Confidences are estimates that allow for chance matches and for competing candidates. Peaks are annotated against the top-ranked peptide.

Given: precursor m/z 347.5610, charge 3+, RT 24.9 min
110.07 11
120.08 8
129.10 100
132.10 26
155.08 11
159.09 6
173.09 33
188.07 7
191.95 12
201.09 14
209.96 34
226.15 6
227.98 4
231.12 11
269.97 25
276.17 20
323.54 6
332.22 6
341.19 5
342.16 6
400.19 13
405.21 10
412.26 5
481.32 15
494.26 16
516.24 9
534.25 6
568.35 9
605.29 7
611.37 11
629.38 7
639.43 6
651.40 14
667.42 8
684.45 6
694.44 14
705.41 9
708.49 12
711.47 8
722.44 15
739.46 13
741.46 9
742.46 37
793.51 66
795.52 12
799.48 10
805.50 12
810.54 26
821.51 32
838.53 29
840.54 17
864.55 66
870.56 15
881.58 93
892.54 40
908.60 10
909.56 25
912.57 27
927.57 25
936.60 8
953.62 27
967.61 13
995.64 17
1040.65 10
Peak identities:
132.10	y1 +L
912.57	y8
739.46	b6
838.53	b7 +V
909.56	b8 +A
651.40	b5-NH3
722.44	b6-NH3
821.51	b7-NH3
892.54	b8-NH3
711.47	a6
810.54	a7
881.58	a8
Proposed sequence: KVRQRAVAL
Estimated confidence: 0.98
Mods: none
Calculated monoisotopic mass: 1039.6614 Da
Intensity explained: 29%
Backbone bonds with an ion: 4 of 8
Protein match: DNA topoisomerase 1 (TOP1, P11387)
Residues: 471-479
Species: Homo sapiens
Precursor neutral mass: 1039.661 Da
Residues the ladder does not order: V2-A6

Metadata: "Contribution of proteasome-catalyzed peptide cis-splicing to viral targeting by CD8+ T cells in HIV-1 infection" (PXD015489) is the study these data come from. In terms of species, the sample is from Homo sapiens. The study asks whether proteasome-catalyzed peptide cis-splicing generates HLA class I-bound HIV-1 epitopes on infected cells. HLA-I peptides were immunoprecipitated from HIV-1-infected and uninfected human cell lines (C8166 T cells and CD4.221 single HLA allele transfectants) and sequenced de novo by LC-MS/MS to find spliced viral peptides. Recorded for this sample: strain: C8166; material: T cell line cells; treatment: uninfected; extract: HLA class I-bound peptides (W6/32 immunoprecipitation). No protease was used to prepare these peptides. The data come from Orbitrap Fusion Lumos.